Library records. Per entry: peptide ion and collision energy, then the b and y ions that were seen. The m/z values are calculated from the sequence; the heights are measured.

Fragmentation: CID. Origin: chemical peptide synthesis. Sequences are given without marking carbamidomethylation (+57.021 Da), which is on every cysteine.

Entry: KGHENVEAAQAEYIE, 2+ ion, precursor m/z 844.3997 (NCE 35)
[261.145, 1] "y2+"
[323.183, 1] "b3+"
[397.693, 1] "b7++"
[424.208, 2] "y3+"
[433.212, 1] "b8++"
[452.225, 1] "b4+"
[468.730, 1] "b9++"
[532.760, 3] "b10++"
[553.250, 1] "y4+"
[566.268, 1] "b5+"
[568.278, 6] "b11++"
[624.288, 4] "y5+"
[632.799, 30] "b12++"
[665.337, 4] "b6+"
[714.331, 89] "b13++"
[752.346, 3] "y6+"
[770.873, 100] "b14++"
[780.352, 1] "y14++"
[794.379, 6] "b7+"
[823.383, 2] "y7+"
[865.416, 5] "b8+"
[894.420, 1] "y8+"
[936.453, 8] "b9+"
[1023.463, 2] "y9+"
[1064.512, 10] "b10+"
[1122.531, 1] "y10+"
[1135.549, 7] "b11+"
[1236.574, 1] "y11+"
[1264.592, 12] "b12+"
[1365.617, 1] "y12+"
[1427.655, 4] "b13+"
[1502.676, 1] "y13+"
[1540.739, 1] "b14+"
[1559.697, 1] "y14+"

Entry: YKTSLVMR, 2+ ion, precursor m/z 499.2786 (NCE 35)
[175.119, 2] "y1+"
[240.626, 1] "b4++"
[292.166, 35] "b2+"
[297.168, 1] "b5++"
[303.176, 1] "y5++"
[306.159, 3] "y2+"
[346.703, 1] "b6++"
[393.213, 6] "b3+"
[405.228, 6] "y3+"
[412.223, 1] "b7++"
[417.747, 13] "y7++"
[480.245, 3] "b4+"
[518.312, 4] "y4+"
[593.329, 3] "b5+"
[605.344, 25] "y5+"
[692.398, 2] "b6+"
[706.392, 100] "y6+"
[823.438, 2] "b7+"
[834.487, 1] "y7+"

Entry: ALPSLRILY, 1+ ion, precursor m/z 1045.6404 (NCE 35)
[369.213, 2] "b4+"
[408.249, 1] "y3+"
[482.297, 4] "b5+"
[564.350, 9] "y4+"
[638.398, 94] "b6+"
[677.434, 11] "y5+"
[751.482, 34] "b7+"
[764.466, 2] "y6+"
[861.519, 32] "y7+"
[864.567, 100] "b8+"
[974.603, 4] "y8+"

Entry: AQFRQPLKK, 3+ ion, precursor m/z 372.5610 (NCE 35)
[138.108, 1] "y2++"
[147.113, 3] "y1+"
[200.103, 17] "b2+"
[243.176, 5] "y4++"
[252.140, 2] "b4++"
[275.208, 1] "y2+"
[307.205, 3] "y5++"
[316.169, 10] "b5++"
[347.171, 1] "b3+"
[364.696, 1] "b6++"
[385.256, 6] "y6++"
[388.292, 1] "y3+"
[421.238, 1] "b7++"
[458.790, 100] "y7++"
[485.285, 16] "b8++"
[485.345, 16] "y4+"
[503.272, 1] "b4+"
[522.819, 14] "y8++"
[613.403, 1] "y5+"
[631.331, 3] "b5+"
[841.468, 1] "b7+"

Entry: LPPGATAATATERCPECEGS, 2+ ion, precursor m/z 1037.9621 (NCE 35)
[308.197, 1] "b3+"
[365.218, 1] "b4+"
[436.255, 5] "b5+"
[452.145, 3] "y4+"
[537.303, 4] "b6+"
[581.187, 1] "y5+"
[608.340, 9] "b7+"
[619.330, 1] "b13++"
[678.240, 19] "y6+"
[679.377, 11] "b8+"
[734.296, 3] "y13++"
[769.814, 1] "y14++"
[780.425, 9] "b9+"
[838.271, 16] "y7+"
[851.462, 17] "b10+"
[884.367, 6] "y17++"
[932.894, 53] "y18++"
[952.510, 6] "b11+"
[956.930, 27] "b18++"
[981.420, 100] "y19++"
[994.372, 20] "y8+"
[1081.552, 9] "b12+"
[1123.414, 6] "y9+"
[1224.462, 26] "y10+"
[1237.654, 11] "b13+"
[1295.499, 16] "y11+"
[1396.547, 28] "y12+"
[1397.684, 37] "b14+"
[1467.584, 19] "y13+"
[1494.737, 1] "b15+"
[1538.621, 11] "y14+"
[1623.780, 11] "b16+"
[1639.669, 8] "y15+"
[1710.706, 2] "y16+"
[1767.727, 2] "y17+"
[1864.780, 24] "y18+"

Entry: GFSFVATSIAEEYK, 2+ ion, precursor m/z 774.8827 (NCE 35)
[292.129, 4] "b3+"
[310.176, 11] "y2+"
[420.211, 1] "y7++"
[439.198, 17] "b4+"
[439.219, 17] "y3+"
[506.253, 1] "y9++"
[538.266, 23] "b5+"
[555.787, 2] "y10++"
[568.261, 53] "y4+"
[609.303, 23] "b6+"
[629.322, 4] "y11++"
[639.298, 47] "y5+"
[672.838, 6] "y12++"
[710.351, 20] "b7+"
[746.372, 3] "y13++"
[752.383, 45] "y6+"
[797.383, 8] "b8+"
[839.415, 51] "y7+"
[910.467, 10] "b9+"
[940.462, 60] "y8+"
[981.504, 26] "b10+"
[1011.499, 100] "y9+"
[1110.547, 44] "b11+"
[1110.568, 44] "y10+"
[1239.589, 13] "b12+"
[1257.636, 8] "y11+"
[1344.668, 6] "y12+"
[1402.652, 15] "b13+"

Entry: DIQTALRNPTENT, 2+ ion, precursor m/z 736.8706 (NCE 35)
[229.118, 1] "b2+"
[234.108, 12] "y2+"
[357.177, 6] "b3+"
[363.151, 5] "y3+"
[456.749, 1] "b8++"
[458.225, 7] "b4+"
[464.199, 2] "y4+"
[472.743, 1] "y8++"
[505.275, 1] "b9++"
[508.262, 1] "y9++"
[529.262, 16] "b5+"
[561.251, 79] "y5+"
[620.320, 25] "b11++"
[622.815, 23] "y11++"
[642.346, 26] "b6+"
[675.294, 76] "y6+"
[677.341, 99] "b12++"
[679.357, 2] "y12++"
[798.447, 95] "b7+"
[831.396, 47] "y7+"
[912.490, 100] "b8+"
[944.480, 52] "y8+"
[1009.543, 3] "b9+"
[1015.517, 11] "y9+"
[1110.590, 22] "b10+"
[1116.564, 12] "y10+"
[1239.633, 85] "b11+"
[1244.623, 1] "y11+"

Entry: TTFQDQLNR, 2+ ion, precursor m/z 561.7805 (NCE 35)
[175.119, 6] "y1+"
[203.103, 9] "b2+"
[289.162, 14] "y2+"
[350.171, 1] "b3+"
[387.199, 2] "y6++"
[402.246, 12] "y3+"
[460.733, 100] "y7++"
[478.230, 6] "b4+"
[511.257, 6] "y8++"
[530.305, 35] "y4+"
[593.257, 9] "b5+"
[645.331, 33] "y5+"
[721.315, 3] "b6+"
[773.390, 25] "y6+"
[834.399, 6] "b7+"
[920.458, 34] "y7+"
[948.442, 3] "b8+"
[1021.506, 1] "y8+"

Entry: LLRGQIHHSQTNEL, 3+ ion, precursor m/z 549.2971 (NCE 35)
[192.142, 1] "b3++"
[227.175, 1] "b2+"
[261.145, 1] "y2+"
[341.224, 1] "b6++"
[375.187, 1] "y3+"
[383.277, 1] "b3+"
[409.753, 1] "b7++"
[440.298, 1] "b4+"
[476.235, 2] "y4+"
[478.283, 3] "b8++"
[483.225, 1] "y8++"
[521.799, 4] "b9++"
[539.767, 5] "y9++"
[568.357, 1] "b5+"
[585.828, 14] "b10++"
[604.294, 1] "y5+"
[632.307, 1] "y11++"
[636.352, 12] "b11++"
[681.441, 1] "b6+"
[691.326, 1] "y6+"
[693.373, 41] "b12++"
[710.358, 1] "y12++"
[757.895, 100] "b13++"
[766.900, 4] "y13++"
[818.500, 1] "b7+"
[828.385, 1] "y7+"
[955.558, 1] "b8+"
[965.444, 1] "y8+"
[1042.590, 1] "b9+"
[1078.528, 1] "y9+"

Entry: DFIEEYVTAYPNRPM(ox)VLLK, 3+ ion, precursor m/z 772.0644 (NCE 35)
[260.197, 1] "y2+"
[263.103, 11] "b2+"
[310.196, 1] "y5++"
[373.281, 1] "y3+"
[376.187, 10] "b3+"
[436.773, 1] "y7++"
[472.349, 1] "y4+"
[505.229, 6] "b4+"
[542.321, 23] "y9++"
[619.385, 1] "y5+"
[623.852, 62] "y10++"
[634.272, 10] "b5+"
[659.371, 19] "y11++"
[709.895, 41] "y12++"
[716.438, 4] "y6+"
[759.429, 33] "y13++"
[797.335, 7] "b6+"
[840.961, 44] "y14++"
[848.404, 1] "b14++"
[872.539, 1] "y7+"
[896.404, 10] "b7+"
[905.482, 42] "y15++"
[921.922, 2] "b15++"
[970.003, 100] "y16++"
[971.456, 50] "b16++"
[986.582, 3] "y8+"
[997.451, 7] "b8+"
[1026.545, 49] "y17++"
[1027.998, 27] "b17++"
[1068.488, 8] "b9+"
[1083.634, 1] "y9+"
[1084.540, 2] "b18++"
[1231.552, 5] "b10+"
[1317.735, 1] "y11+"
[1328.604, 1] "b11+"
[1418.782, 1] "y12+"
[1442.647, 1] "b12+"